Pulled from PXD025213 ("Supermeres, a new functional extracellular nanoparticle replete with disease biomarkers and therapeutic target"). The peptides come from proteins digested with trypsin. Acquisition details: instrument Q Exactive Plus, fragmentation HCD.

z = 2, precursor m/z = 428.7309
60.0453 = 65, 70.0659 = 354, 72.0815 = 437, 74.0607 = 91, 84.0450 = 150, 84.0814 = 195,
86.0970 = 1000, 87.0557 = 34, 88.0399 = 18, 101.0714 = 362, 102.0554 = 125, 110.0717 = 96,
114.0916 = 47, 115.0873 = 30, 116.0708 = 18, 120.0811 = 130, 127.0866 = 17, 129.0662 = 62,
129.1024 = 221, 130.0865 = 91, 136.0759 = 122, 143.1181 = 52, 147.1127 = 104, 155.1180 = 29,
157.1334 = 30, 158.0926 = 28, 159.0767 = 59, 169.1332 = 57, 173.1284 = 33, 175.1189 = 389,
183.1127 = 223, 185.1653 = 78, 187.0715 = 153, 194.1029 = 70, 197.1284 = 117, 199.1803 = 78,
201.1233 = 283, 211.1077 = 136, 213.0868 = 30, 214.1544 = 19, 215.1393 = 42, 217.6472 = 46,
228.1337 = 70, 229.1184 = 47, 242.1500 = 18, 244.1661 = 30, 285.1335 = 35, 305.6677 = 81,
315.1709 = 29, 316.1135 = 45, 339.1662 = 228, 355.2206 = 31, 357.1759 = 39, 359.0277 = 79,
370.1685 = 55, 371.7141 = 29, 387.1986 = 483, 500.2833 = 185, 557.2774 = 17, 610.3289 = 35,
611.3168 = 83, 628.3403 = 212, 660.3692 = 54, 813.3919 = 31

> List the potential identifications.
EVQLPDR, probability 95%

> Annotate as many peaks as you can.
86.0970: L/I immonium
387.1986: y3
72.0815: V immonium
175.1189: y1
101.0714: Q immonium
70.0659: P immonium
201.1233: a2
339.1662: b3-H2O
628.3403: y5
500.2833: y4
84.0450: E-H2O immonium
211.1077: b2-H2O
102.0554: a1
611.3168: y5-NH3
305.6677: y5-H2O^2+
228.1337: internal-VQ
370.1685: y3-NH3
229.1184: b2
357.1759: b3
610.3289: y5-H2O
213.0868: internal-PD
158.0926: y1-NH3
214.1544: internal-QL-CO
242.1500: internal-QL
88.0399: D immonium